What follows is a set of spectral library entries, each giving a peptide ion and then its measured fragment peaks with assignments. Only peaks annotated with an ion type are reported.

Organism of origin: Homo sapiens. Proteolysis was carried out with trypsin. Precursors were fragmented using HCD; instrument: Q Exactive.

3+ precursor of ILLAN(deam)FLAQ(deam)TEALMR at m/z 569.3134
157.135,10 internal LA-CO
158.095,6 y1-NH3
175.120,45 y1
185.129,8 internal LA
199.182,76 a2
201.088,8 internal AQ(deam)
227.176,84 b2
231.099,13 internal Q(deam)T
235.108,11 internal N(deam)F-CO
261.161,10 internal FL
263.104,12 internal N(deam)F
300.156,36 internal LAN(deam)
306.160,29 y2
334.140,18 internal AN(deam)F
376.187,13 internal N(deam)FL
447.224,29 internal LAN(deam)F
490.281,95 y4
526.323,12 b5
619.325,72 y5
673.394,39 b6
720.371,100 y6
831.401,32 y7-H2O
849.415,57 y7
902.437,45 y8-H2O
920.450,76 y8
Estimated probability: 95%